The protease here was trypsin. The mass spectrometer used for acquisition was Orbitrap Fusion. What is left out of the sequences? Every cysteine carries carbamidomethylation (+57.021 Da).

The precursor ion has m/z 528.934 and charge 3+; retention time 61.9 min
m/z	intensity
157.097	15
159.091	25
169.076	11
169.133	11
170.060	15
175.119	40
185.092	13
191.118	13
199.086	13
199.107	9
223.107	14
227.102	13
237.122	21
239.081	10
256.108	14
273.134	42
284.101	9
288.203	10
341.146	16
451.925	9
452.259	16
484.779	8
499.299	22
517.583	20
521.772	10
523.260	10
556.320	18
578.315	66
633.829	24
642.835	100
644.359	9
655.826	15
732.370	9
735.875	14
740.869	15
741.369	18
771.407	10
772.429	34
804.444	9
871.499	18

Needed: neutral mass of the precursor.
By the relation M = (m/z − 1.00728) × 3, M is 1583.780 Da.

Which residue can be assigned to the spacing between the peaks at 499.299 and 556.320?
A gap of 57.021 fits glycine (G), residue mass 57.021.

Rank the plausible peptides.
NWELRDQSGPVQR
Match confidence: secure, 99%
Alternatives: none found

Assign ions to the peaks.
- Imm-W, 159.091
- y1, 175.119
- a2, 273.134
- b2-NH3, 284.101
- y4, 499.299
- y9++, 521.772
- prec-NH3+++, 523.260
- y5, 556.320
- y10++, 578.315
- y11-H2O++, 633.829
- y11++, 642.835
- y12++, 735.875
- y7, 771.407

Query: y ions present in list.
y1, y4, y5, y7, y9, y10, y11 and y12.

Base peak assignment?
m/z: 642.835 | Ion: y11++ | Description: the last 11 residues (ELRDQSGPVQR), charge 2+